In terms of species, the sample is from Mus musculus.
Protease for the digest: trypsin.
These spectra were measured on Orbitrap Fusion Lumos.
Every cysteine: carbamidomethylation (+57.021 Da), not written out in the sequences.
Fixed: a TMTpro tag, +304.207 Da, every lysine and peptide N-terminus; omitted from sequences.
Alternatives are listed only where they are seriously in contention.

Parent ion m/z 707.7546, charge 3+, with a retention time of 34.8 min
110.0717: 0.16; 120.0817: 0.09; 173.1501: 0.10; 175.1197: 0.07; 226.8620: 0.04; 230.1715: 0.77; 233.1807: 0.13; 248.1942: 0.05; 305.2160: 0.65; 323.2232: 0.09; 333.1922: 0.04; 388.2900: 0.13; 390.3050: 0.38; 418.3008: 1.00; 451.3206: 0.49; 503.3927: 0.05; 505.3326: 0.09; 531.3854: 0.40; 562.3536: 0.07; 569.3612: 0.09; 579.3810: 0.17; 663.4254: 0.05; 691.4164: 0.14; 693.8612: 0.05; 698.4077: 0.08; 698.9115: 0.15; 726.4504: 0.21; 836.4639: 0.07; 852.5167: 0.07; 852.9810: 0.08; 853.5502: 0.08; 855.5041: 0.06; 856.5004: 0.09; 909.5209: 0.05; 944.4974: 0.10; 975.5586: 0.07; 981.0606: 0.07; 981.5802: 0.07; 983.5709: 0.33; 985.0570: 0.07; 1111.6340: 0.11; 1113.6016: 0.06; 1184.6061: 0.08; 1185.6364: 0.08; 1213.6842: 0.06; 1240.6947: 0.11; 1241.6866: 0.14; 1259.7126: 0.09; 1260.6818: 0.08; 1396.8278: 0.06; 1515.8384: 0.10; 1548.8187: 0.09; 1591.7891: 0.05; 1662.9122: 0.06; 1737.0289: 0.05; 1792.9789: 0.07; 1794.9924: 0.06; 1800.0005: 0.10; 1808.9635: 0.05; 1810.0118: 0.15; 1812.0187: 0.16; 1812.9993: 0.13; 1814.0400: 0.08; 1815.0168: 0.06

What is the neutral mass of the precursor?
2120.242 Da, where the mass equals 3 times (m/z − 1.00728).

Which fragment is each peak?
b_1 = 418.3008, cleaved tag = 305.2160, y_1 = 451.3206, a_1 = 390.3050, y_3 = 726.4504, y_2 = 579.3810, b_2 = 505.3326, Imm-F = 120.0817, b_5 2+ = 569.3612, y_7 = 1184.6061, b_7 2+ = 698.4077, y_2-NH3 = 562.3536, y_4 = 855.5041

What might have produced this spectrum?
* ISKAEEEFQK [very strong, 99%]

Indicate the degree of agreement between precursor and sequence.
Error +5.7 ppm vs. calculated m/z 707.7506.